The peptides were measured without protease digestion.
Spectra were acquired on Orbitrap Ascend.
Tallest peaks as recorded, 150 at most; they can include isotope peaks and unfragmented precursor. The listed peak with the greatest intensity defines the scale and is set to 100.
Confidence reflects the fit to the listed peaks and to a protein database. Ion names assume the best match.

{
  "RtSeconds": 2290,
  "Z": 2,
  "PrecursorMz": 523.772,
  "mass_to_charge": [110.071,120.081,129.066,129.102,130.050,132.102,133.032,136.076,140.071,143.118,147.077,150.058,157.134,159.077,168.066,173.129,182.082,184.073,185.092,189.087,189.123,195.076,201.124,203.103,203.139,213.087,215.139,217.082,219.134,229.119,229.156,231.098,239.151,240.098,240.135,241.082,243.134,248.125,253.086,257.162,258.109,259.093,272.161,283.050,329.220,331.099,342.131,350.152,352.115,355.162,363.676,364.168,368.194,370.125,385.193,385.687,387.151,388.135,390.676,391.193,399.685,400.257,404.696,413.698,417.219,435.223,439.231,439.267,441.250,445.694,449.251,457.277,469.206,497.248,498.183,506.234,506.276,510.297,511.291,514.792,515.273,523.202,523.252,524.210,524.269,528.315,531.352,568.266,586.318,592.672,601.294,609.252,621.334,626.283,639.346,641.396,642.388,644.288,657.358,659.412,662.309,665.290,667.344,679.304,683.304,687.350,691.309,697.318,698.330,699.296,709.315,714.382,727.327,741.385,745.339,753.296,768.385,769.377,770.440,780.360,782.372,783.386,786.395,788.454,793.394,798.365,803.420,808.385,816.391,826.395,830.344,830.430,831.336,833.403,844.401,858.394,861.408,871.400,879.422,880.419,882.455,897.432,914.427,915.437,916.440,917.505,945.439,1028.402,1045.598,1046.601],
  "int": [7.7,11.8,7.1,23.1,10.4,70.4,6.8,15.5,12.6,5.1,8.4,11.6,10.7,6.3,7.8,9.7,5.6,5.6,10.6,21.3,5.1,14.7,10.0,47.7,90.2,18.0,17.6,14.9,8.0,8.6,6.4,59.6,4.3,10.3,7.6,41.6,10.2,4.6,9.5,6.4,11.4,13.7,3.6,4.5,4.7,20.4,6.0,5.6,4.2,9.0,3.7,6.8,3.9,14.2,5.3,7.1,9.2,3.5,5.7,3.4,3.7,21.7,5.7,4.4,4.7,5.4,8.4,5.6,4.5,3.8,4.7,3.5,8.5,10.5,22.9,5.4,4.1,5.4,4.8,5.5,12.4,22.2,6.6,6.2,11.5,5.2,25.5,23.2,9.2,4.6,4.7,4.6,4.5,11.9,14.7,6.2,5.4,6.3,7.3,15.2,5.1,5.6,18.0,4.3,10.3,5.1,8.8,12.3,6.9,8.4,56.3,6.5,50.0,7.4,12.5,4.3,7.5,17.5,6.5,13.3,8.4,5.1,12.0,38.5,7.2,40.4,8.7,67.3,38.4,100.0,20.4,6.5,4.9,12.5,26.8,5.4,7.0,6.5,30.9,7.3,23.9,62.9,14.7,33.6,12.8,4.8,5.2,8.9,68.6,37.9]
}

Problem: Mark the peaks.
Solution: y1 at 132.102; y2 at 203.139; y5 at 531.352; y6 at 659.412; y7 at 788.454; y8 at 917.505; b2 at 259.093; b3 at 388.135; b5 at 644.288; b6 at 745.339; b7 at 844.401; b8 at 915.437; y6-H2O at 641.396; y6-NH3 at 642.388; y7-H2O at 770.440; b2-H2O at 241.082; b3-H2O at 370.125; b4-H2O at 498.183; b5-H2O at 626.283; b6-H2O at 727.327; b6-H2O^2+ at 364.168; b7-H2O at 826.395; b7-H2O^2+ at 413.698; b8-H2O at 897.432; a2 at 231.098; TVA internal at 272.161; KTV internal at 329.220; EEQ internal at 387.151; KTVA internal at 400.257; QKTV internal at 457.277; b8 isotope at 916.440

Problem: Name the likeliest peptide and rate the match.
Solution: EEEQKTVAL
Certainty: confident

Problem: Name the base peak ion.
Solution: It is b7-H2O at m/z 826.395: the first 7 residues (EEEQKTV), charge 1+ after loss of water.

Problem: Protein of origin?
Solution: GTPase IMAP family member 7 (GIMAP7, Q8NHV1), residues 106 to 114.

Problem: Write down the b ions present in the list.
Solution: b2, b3, b5, b6, b7 and b8.

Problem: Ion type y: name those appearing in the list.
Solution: y1, y2, y5, y6, y7 and y8.